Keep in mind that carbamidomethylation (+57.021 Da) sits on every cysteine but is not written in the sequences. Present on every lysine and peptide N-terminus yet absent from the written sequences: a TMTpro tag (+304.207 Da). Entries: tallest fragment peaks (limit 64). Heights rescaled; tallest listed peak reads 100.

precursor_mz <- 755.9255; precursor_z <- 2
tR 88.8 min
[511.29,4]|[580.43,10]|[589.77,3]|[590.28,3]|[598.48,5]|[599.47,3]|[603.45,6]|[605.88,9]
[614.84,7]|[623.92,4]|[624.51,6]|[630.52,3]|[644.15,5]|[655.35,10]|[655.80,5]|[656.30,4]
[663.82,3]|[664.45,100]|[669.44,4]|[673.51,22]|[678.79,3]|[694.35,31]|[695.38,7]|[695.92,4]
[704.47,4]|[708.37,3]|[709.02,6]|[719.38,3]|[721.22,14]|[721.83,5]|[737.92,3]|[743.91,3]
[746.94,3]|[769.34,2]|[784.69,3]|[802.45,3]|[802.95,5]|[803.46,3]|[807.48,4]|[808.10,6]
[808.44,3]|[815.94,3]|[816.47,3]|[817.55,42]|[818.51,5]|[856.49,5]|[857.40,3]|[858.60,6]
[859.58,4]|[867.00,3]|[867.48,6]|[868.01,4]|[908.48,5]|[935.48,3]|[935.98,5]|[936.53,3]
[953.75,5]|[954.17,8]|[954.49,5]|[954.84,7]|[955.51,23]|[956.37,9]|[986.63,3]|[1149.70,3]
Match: NAITLPSGTSVF 50%; none of these 50%
Measured neutral mass: 1509.836 Da
Peak annotations:
603.45  b3+
694.35  y7+
695.38  y7+ iso1
704.47  b4+
807.48  y8+
817.55  b5+
818.51  b5+ iso1
908.48  y9+

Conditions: Material from Streptomyces formicae was analysed. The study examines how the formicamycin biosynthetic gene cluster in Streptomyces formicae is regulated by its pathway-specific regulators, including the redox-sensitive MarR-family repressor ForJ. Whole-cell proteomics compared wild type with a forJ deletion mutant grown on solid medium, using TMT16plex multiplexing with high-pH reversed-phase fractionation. Protease used: trypsin. MS/MS on Orbitrap Eclipse, fragmentation by CID. MS2 resolution: low (0.5 m/z tolerance).